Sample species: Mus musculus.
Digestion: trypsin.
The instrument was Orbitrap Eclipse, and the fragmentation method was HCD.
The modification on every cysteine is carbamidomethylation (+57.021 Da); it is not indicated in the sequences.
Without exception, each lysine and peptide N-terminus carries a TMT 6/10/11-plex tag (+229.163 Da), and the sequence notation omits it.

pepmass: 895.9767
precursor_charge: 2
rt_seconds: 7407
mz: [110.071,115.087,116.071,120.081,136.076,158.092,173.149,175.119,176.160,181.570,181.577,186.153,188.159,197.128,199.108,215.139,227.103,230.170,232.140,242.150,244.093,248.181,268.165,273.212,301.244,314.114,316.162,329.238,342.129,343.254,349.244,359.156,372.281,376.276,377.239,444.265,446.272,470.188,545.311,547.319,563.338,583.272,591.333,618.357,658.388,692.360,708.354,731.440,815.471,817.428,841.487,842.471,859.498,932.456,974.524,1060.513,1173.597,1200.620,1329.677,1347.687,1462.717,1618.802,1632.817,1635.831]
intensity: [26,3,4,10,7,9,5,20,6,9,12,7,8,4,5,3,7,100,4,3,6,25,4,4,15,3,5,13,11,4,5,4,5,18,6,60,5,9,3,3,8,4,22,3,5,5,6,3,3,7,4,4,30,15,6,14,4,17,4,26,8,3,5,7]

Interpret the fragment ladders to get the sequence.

With a charge of 2+, the precursor at m/z 895.9767 amounts to 1789.939 Da as a neutral molecule.

Beginning at water plus a proton (19.018), read the y ions from the C-terminus:
y1 175.119: +156.101 = R
y2 232.140: +57.021 = G
y4 446.272: +214.132 = a gap (could be L/I + T, in either order)
y5 547.319: +101.047 = T
y6 618.357: +71.038 = A
y7 731.440: +113.083 = L/I
y8 859.498: +128.058 = Q
y9 974.524: +115.026 = D
y11 1200.620: +226.096 = a gap (could be E + P, in either order)
y12 1347.687: +147.067 = F
y13 1462.717: +115.030 = D
Subtracting the last y ion from MH+: 328.23 = V with the terminal +229.16

In the b series, reading runs from the N-terminus and begins at a proton (1.007):
b1 329.238: +328.231 = V with the terminal +229.16
b2 444.265: +115.027 = D
b3 591.333: +147.068 = F
b5 817.428: +226.095 = a gap (could be E + P, in either order)
b6 932.456: +115.028 = D
b7 1060.513: +128.057 = Q
b8 1173.597: +113.084 = L/I

These steps get as far as VDF(226.095 Da)DQLAT(214.132 Da)GR, leaving the gaps open. L is written for L/I.

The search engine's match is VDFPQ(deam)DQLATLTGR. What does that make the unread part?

226.095: PQ(deam), 226.095 by calculation
214.132: LT, 214.132 by calculation
Total: 1789.941 Da calculated, 1789.939 Da from the precursor.

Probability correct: 98%
Peak labels:
120.08 immonium F
158.09 y1-NH3
175.12 y1
197.13 internal TL-H2O
199.11 internal PQ(deam)-CO
215.14 internal TL
227.10 internal PQ(deam)
230.17 intact tag
232.14 y2
242.15 internal QL
244.09 internal DQ
301.24 a1
316.16 y3-NH3
329.24 b1
342.13 internal PQ(deam)D
444.27 b2
446.27 y4
470.19 internal PQ(deam)DQ
547.32 y5
563.34 a3
583.27 internal PQ(deam)DQL
591.33 b3
618.36 y6
731.44 y7
817.43 b5
841.49 y8-H2O
842.47 y8-NH3
859.50 y8
932.46 b6
974.52 y9
1060.51 b7
1173.60 b8
1200.62 y11
1329.68 y12-H2O
1347.69 y12
1462.72 y13